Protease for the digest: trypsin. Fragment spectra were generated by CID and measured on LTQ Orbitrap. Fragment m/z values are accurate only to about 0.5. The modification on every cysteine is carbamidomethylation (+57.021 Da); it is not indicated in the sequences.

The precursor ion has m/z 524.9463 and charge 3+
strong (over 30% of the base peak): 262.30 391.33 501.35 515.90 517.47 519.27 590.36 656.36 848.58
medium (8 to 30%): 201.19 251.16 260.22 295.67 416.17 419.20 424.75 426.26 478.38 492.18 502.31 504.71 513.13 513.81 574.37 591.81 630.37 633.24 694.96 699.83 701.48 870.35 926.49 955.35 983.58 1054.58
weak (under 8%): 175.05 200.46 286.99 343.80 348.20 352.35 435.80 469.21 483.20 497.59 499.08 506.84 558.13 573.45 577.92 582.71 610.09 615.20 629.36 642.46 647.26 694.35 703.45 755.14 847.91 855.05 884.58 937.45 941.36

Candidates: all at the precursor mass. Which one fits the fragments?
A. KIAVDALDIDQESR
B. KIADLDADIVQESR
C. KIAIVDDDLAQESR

Candidate C: KIAIVDDDLAQESR. b and y ions matched: 10 for A, 13 for B and 21 for C.

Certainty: near certain
Ions assigned: 175.05 -> y(1)+; 260.22 -> y(4)++; 262.30 -> y(2)+; 295.67 -> y(5)++; 352.35 -> y(6)++; 391.33 -> y(3)+; 426.26 -> b(4)+; 435.80 -> b(8)++; 492.18 -> b(9)++; 515.90 -> y(9)-H2O++; 519.27 -> y(4)+; 574.37 -> y(10)++; 590.36 -> y(5)+; 591.81 -> b(11)++; 656.36 -> b(12)++; 699.83 -> b(13)++; 703.45 -> y(6)+; 870.35 -> b(8)+; 983.58 -> b(9)+; 1054.58 -> b(10)+